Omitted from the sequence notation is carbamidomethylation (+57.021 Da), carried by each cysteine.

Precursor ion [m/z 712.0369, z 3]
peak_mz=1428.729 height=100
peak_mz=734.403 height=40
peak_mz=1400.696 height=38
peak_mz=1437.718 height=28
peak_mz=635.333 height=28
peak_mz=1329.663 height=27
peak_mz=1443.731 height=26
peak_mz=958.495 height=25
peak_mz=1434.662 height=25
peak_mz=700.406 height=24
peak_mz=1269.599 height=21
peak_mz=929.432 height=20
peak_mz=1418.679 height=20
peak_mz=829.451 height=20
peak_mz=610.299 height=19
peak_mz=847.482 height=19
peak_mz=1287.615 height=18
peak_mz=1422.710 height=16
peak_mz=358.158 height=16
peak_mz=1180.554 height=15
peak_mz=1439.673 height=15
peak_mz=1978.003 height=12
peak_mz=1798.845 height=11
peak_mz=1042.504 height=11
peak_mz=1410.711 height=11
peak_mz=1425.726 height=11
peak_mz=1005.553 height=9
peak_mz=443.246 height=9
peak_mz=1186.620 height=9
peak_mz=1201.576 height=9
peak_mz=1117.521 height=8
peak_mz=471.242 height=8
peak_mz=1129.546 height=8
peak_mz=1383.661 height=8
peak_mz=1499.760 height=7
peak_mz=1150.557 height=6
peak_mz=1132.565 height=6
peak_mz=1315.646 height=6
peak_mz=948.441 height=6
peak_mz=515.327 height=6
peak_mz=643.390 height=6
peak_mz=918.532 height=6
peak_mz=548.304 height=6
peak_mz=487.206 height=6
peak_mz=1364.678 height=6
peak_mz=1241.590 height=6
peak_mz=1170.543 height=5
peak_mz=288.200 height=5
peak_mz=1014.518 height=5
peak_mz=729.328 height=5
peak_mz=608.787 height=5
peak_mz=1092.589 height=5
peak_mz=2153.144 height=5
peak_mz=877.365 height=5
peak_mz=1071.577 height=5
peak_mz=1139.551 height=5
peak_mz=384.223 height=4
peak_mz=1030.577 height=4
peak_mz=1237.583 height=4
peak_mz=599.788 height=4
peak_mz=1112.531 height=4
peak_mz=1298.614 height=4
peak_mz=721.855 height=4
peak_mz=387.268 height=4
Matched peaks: y5 = 548.30 | y6 = 635.33 | y7 = 734.40 | y8 = 847.48 | y9 = 918.53 | y10 = 1005.55 | y11 = 1092.59 | y19 = 1978.00 | b9 = 929.43 | b10 = 1042.50 | b11 = 1129.55 | b12++ = 608.79 | b13 = 1287.62 | b14 = 1400.70 | b15 = 1499.76 | b11-NH3 = 1112.53 | b12-H2O++ = 599.79 | b13-H2O = 1269.60 | b14-NH3 = 1383.66 | a10 = 1014.52
Suggested sequence: GVSQEKDGQISSAIVSSVQSK, probability 90%
Formula: C88H152N26O35 | Mass error: -1.2 ppm | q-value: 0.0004 | Source protein: Splicing factor, suppressor of white-apricot homolog (Sfswap, Q3USH5) | Organism: Mus musculus

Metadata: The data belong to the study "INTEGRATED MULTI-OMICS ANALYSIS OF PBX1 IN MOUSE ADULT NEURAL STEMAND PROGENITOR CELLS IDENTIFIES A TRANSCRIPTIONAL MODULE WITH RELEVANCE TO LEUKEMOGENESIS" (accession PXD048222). The specimen is from Mus musculus. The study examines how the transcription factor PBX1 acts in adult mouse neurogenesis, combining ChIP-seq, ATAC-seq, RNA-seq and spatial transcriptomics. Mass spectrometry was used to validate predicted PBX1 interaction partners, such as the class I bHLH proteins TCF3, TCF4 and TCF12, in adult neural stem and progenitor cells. Digestion of the proteins employed trypsin. Measured on timsTOF Pro 2. Fragment peaks have been charge-reduced to 1+ wherever their charge could be determined.